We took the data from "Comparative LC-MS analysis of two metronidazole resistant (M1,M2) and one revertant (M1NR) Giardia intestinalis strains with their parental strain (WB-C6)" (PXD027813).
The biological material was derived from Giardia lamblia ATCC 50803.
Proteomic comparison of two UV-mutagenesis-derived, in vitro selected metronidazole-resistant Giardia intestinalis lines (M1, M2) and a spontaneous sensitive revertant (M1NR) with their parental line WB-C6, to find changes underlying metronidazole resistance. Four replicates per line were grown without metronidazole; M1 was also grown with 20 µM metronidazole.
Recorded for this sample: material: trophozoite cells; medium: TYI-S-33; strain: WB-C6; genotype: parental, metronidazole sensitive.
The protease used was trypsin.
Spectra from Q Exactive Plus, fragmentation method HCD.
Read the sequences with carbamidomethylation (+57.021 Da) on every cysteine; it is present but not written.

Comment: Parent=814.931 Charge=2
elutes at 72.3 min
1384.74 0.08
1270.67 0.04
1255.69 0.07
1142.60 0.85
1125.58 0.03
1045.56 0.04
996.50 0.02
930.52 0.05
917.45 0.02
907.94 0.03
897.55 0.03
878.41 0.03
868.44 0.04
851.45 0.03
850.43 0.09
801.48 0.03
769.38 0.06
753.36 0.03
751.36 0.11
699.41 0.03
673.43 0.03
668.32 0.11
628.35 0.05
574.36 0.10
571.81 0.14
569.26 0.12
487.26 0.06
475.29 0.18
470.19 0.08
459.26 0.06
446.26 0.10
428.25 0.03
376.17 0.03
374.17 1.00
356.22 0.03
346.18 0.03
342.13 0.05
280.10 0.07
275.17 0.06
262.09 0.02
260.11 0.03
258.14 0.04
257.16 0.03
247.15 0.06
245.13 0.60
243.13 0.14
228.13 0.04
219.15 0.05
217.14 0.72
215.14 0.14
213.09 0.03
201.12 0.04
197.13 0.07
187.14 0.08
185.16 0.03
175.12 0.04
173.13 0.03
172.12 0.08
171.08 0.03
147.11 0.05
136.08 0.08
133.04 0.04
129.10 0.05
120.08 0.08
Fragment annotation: 147.11 (y1 +K), 275.17 (y2 +Q), 475.29 (y4 +TV), 574.36 (y5 +V), 673.43 (y6 +V), 801.48 (y7 +Q), 930.52 (y8 +E), 1045.56 (y9 +D), 1142.60 (y10 +P), 571.81 (y10++), 1255.69 (y11 +I), 628.35 (y11++), 1384.74 (y12 +E), 245.13 (b2 +MI), 374.17 (b3 +E), 487.26 (b4 +I), 129.10 (y1-H2O), 257.16 (y2-H2O), 258.14 (y2-NH3), 1125.58 (y10-NH3), 217.14 (a2), 346.18 (a3), 459.26 (a4), 173.13 (internal VT-CO), 201.12 (internal VT), 213.09 (internal PD), 215.14 (internal IE-CO), 228.13 (internal QV), 243.13 (internal IE), 342.13 (internal PDE), 356.22 (internal IEI), 470.19 (internal PDEQ), 569.26 (internal PDEQV), 668.32 (internal PDEQVV)
Shortlist:
- MIEIPDEQVVTVQK: 99%
Mods: none; Molecular formula: C71H121N17O24S; Monoisotopic mass: 1627.8491 Da; Share of listed intensity explained: 78%; Bonds covered: 11 of 13; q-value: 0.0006; Source protein: Uncharacterized protein (GL50803_006330, A8BLW4); Taxon: Giardia intestinalis; Measured neutral mass: 1627.847 Da; Specificity: one end was not made by the enzyme; Residues the ladder does not order: M1-I2, T11-V12